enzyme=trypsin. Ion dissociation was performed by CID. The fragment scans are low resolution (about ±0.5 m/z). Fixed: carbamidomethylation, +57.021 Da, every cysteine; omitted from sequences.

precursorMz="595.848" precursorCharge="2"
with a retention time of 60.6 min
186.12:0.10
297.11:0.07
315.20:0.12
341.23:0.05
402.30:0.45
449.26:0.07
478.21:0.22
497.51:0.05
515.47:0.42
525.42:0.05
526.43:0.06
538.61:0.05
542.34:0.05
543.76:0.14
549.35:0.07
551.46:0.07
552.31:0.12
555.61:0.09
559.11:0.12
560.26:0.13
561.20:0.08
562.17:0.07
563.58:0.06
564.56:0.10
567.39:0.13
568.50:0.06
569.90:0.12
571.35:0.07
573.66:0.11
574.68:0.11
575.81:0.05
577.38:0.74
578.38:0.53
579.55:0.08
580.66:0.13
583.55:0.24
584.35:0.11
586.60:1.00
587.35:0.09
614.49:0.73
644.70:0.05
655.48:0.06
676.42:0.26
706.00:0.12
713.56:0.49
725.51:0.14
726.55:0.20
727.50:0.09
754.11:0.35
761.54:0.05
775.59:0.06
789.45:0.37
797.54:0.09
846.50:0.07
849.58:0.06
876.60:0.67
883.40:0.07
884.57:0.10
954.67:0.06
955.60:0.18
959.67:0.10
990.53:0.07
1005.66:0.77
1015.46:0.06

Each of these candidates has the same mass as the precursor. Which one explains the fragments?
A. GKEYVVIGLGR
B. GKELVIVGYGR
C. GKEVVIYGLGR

The answer is A. Looking at matched b and y ions, we get 15 for A, 7 for B and 9 for C.

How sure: high, 99%
Peak identities: 186.12 is b2, 297.11 is b3-H2O, 315.20 is b3, 402.30 is y4, 478.21 is b4, 515.47 is y5, 549.35 is a5, 560.26 is b5-NH3, 567.39 is y10²⁺, 577.38 is b5, 586.60 is prec-H2O²⁺, 614.49 is y6, 676.42 is b6, 713.56 is y7, 761.54 is a7, 789.45 is b7, 846.50 is b8, 876.60 is y8, 959.67 is b9, 1005.66 is y9